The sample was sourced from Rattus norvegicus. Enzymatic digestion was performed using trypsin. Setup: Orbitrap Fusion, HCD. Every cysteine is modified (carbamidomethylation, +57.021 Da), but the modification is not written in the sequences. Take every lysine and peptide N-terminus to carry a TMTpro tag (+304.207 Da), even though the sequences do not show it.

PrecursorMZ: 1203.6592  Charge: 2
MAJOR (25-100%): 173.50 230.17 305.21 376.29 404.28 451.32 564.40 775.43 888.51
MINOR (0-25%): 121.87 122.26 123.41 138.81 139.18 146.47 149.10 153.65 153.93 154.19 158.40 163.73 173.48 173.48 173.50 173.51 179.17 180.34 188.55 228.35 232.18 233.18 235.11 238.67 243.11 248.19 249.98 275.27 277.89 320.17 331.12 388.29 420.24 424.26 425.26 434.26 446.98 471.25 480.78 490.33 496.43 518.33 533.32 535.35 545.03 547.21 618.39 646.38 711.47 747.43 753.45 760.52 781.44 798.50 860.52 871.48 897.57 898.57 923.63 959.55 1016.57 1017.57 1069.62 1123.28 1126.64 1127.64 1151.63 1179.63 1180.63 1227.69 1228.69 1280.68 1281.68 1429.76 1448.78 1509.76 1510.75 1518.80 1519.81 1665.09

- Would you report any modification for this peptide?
  No, none to report.

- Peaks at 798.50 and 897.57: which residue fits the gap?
  Peak-to-peak difference 99.07; matches valine (V), residue mass 99.07.

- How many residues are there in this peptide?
  Peptide length = 17 residues.

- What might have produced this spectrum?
  VNQELAGYTGGDVSFIK
Reliability: 99%

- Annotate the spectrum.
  {"y(1) +K": 451.32, "y(2) +I": 564.40, "y(3) +F": 711.47, "y(4) +S": 798.50, "y(5) +V": 897.57, "y(7) +GD": 1069.62, "y(8) +G": 1126.64, "y(9) +T": 1227.69, "y(12) +AGY": 1518.80, "b(1) +V": 404.28, "b(2) +N": 518.33, "b(3) +Q": 646.38, "b(4) +E": 775.43, "b(5) +L": 888.51, "b(6) +A": 959.55, "b(7) +G": 1016.57, "b(8) +Y": 1179.63, "b(9) +T": 1280.68, "b(12) +GGD": 1509.76, "y(11)-H2O": 1429.76, "b(5)-NH3": 871.48, "a(1)": 376.29, "a(2)": 490.33, "a(3)": 618.39, "a(4)": 747.43, "a(5)": 860.52, "a(8)": 1151.63, "int. SF": 235.11, "int. NQ": 243.11, "int. TGGD": 331.12, "whole tag": 305.21, "y(5) M+1": 898.57, "b(7) M+1": 1017.57, "y(9) M+1": 1228.69, "b(12) M+1": 1510.75}

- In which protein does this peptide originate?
  Sorting and assembly machinery component 50 homolog (Samm50, Q6AXV4), residues 281 to 297.

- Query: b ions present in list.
  b1, b2, b3, b4, b5, b6, b7, b8, b9 and b12.

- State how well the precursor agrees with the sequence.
  The theoretical value, m/z 1203.6617, yields a relative error of -2.0 ppm.